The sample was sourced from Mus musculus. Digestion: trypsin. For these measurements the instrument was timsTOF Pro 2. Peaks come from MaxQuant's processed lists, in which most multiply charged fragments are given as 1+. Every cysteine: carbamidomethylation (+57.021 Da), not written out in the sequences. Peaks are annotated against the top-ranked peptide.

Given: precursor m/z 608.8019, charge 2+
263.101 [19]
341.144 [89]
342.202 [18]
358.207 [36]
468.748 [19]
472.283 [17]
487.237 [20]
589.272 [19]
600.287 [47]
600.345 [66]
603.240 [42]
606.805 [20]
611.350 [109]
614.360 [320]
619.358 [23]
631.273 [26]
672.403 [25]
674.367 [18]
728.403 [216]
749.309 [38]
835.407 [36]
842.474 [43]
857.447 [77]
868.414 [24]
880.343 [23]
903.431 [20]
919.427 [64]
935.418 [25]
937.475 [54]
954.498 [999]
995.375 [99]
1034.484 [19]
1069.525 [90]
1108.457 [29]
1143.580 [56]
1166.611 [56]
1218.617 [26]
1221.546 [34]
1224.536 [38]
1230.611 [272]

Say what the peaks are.
  614.360 y5
  728.403 y6 +N
  857.447 y7 +E
  954.498 y8 +P
  1069.525 y9 +D
  263.101 b2 +FD
  603.240 b5 +PEN
  937.475 y8-NH3
  468.748 y8-H2O^2
  600.287 prec-NH3^2
  341.144 internal PEN

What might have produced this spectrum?
FDPENPQTLR
Chance of being right: 99%

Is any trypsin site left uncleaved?
No missed cleavages.

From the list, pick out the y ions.
y5, y6, y7, y8 and y9.

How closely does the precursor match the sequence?
By calculation the m/z is 608.8015, which means an error of +0.7 ppm.

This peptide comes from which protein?
RNA-binding protein with multiple splicing 2 (Rbpms2, Q8VC52), residues 87 to 96.